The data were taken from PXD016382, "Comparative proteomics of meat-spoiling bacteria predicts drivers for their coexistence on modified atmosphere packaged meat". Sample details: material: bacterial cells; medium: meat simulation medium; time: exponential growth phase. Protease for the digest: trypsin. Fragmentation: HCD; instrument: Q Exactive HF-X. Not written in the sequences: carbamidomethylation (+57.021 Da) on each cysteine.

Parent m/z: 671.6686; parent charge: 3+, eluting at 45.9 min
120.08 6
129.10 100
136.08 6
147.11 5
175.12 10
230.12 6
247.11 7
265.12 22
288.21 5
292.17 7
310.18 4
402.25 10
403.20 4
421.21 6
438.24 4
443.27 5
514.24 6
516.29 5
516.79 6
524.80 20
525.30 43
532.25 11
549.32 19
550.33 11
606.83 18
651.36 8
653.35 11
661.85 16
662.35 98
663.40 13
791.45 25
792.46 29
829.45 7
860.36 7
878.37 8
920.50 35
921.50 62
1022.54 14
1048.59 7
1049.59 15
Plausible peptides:
1) GFAHGFCTITGNVNVQYK (fairly confident, 90%)
Formula: C90H133N25O26S | Calculated monoisotopic mass: 2011.9574 Da | Error: +13.2 ppm | Backbone bonds with an ion: 7 of 17 | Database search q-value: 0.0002 | Observed mass: 2011.984 Da
Peak identities: 147.11 (y1) | 310.18 (y2) | 438.24 (y3) | 651.36 (y5) | 921.50 (y8) | 1022.54 (y9) | 878.37 (b8) | 129.10 (y1-H2O) | 292.17 (y2-H2O) | 421.21 (y3-NH3) | 860.36 (b8-H2O) | 120.08 (imm(F)) | 136.08 (imm(Y))
Another precursor seems to contribute: EYKEELFNLR/2 at m/z 670.85, with 175.12 (y1) | 288.21 (y2) | 402.25 (y3) | 549.32 (y4) | 791.45 (y6) | 920.50 (y7) | 1048.59 (y8)